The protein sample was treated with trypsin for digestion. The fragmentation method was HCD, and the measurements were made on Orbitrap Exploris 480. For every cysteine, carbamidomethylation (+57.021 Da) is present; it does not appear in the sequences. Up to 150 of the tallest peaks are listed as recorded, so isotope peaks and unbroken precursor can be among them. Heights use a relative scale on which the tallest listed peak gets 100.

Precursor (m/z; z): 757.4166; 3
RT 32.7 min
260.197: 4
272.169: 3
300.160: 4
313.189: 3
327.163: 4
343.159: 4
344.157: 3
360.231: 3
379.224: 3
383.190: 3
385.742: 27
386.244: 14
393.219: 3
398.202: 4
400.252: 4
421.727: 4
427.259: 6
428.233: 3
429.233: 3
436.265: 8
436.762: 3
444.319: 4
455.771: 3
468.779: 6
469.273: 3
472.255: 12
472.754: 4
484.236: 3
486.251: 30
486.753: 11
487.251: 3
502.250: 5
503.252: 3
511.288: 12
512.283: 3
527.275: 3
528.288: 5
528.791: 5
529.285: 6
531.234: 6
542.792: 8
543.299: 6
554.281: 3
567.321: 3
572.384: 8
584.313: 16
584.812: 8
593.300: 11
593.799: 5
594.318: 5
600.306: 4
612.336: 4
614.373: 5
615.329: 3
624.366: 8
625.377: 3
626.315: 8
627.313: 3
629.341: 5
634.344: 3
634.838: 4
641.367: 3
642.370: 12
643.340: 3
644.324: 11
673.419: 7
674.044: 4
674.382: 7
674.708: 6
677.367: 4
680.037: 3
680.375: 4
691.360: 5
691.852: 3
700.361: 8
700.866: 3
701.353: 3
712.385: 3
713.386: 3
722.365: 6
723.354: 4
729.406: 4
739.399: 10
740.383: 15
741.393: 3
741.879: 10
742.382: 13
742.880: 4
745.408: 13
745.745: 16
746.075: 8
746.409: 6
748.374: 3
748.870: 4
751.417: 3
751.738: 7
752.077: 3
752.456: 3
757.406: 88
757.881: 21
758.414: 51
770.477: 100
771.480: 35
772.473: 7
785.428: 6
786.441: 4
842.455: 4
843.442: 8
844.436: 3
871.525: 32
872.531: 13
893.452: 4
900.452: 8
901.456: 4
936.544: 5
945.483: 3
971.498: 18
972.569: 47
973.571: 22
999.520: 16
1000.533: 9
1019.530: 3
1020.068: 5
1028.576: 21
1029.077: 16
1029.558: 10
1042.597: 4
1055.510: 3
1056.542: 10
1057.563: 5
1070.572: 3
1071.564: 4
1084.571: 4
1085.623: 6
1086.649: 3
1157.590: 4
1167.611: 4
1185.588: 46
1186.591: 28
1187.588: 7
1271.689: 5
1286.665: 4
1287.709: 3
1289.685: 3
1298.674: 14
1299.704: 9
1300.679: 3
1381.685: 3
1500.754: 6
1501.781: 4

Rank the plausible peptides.
1) DVPVRFEGVGELTTPTGAALLK [99%]

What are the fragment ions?
260.197 -> y2 | 313.189 -> internal GAAL | 343.159 -> internal EGVG | 385.742 -> y8++ | 386.244 -> y8++ isotope | 393.219 -> b4-H2O | 398.202 -> internal PTGAA | 427.259 -> y9-H2O++ | 436.265 -> y9++ | 444.319 -> y4 | 511.288 -> internal PTGAAL | 567.321 -> b5 | 572.384 -> y6 | 593.300 -> b11++ | 593.799 -> b11++ isotope | 629.341 -> internal PVRFE | 673.419 -> y7 | 691.360 -> b13-H2O++ | 691.852 -> b13-NH3++ | 700.361 -> b13++ | 700.866 -> b13++ isotope | 741.879 -> b14-H2O++ | 742.382 -> b14-NH3++ | 742.880 -> b14-NH3++ isotope | 751.417 -> precursor-H2O+++ | 751.738 -> precursor-NH3+++ | 752.077 -> precursor-NH3+++ isotope | 752.456 -> y8-H2O | 770.477 -> y8 | 771.480 -> y8 isotope | 843.442 -> b7 | 871.525 -> y9 | 872.531 -> y9 isotope | 900.452 -> b8 | 901.456 -> b8 isotope | 972.569 -> y10 | 973.571 -> y10 isotope | 999.520 -> b9 | 1020.068 -> y20-NH3++ | 1028.576 -> y20++ | 1029.077 -> y20++ isotope | 1056.542 -> b10 | 1157.590 -> a11 | 1185.588 -> b11 | 1186.591 -> b11 isotope | 1187.588 -> b11 2nd isotope | 1298.674 -> b12 | 1381.685 -> b13-H2O | 1500.754 -> b14

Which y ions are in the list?
y2, y4, y6, y7, y8, y9, y10 and y20.

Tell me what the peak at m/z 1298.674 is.
The ion b12 gives the peak at m/z 1298.674; it corresponds to the first 12 residues (DVPVRFEGVGEL), charge 1+.